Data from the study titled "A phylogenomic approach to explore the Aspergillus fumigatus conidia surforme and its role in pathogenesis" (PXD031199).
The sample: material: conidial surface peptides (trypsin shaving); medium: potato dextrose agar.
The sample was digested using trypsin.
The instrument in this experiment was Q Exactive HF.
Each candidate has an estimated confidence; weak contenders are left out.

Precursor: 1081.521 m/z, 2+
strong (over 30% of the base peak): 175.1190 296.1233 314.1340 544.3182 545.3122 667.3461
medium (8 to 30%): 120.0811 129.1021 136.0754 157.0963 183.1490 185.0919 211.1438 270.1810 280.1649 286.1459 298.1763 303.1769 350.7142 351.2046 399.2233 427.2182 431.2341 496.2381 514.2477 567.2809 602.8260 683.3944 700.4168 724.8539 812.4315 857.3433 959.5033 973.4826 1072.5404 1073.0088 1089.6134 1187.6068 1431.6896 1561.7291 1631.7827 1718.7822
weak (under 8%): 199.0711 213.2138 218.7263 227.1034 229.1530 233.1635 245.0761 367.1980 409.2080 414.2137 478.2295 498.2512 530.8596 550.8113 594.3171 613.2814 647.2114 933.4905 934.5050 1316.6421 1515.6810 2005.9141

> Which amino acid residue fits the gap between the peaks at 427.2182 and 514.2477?
Observed 87.0295, residue mass 87.0320, matched to serine (S).

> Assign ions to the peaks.
175.1190 y1 +R, 303.1769 y2 +Q, 431.2341 y3 +Q, 544.3182 y4 +L, 700.4168 y5 +R, 1089.6134 y8 +IFE, 602.8260 y9 2+ +D, 667.3461 y10 2+ +E, 724.8539 y11 2+ +D, 973.4826 y16 2+, 314.1340 b3 +[Acetyl]-SSP, 427.2182 b4 +L, 514.2477 b5 +S, 414.2137 y3-NH3, 683.3944 y5-NH3, 812.4315 y6-NH3, 959.5033 y7-NH3, 1187.6068 y9-NH3, 594.3171 y9-NH3 2+, 1431.6896 y11-NH3, 1718.7822 y14-NH3, 199.0711 b2-H2O, 296.1233 b3-H2O, 409.2080 b4-H2O, 496.2381 b5-H2O, 567.2809 b6-H2O, 399.2233 a4, 1073.0088 parent-NH3 2+, 157.0963 internal-SP-CO, 183.1490 internal-PL-CO, 185.0919 internal-SP, 211.1438 internal-PL, 245.0761 internal-ED, 280.1649 internal-SPL-H2O, 298.1763 internal-SPL, 498.2512 internal-PLSAE, 613.2814 internal-PLSAED, 120.0811 imm(F)

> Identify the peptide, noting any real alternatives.
[Acetyl]-SSPLSAEDEDIFERLQQR
How sure: 99%

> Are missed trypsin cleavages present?
The enzyme failed to cut after R14, giving a count of 1.

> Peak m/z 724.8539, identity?
The peak at m/z 724.8539 comes from y11 2+, that is, the last 11 residues (DEDIFERLQQR), charge 2+.

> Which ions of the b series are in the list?
b3, b4 and b5.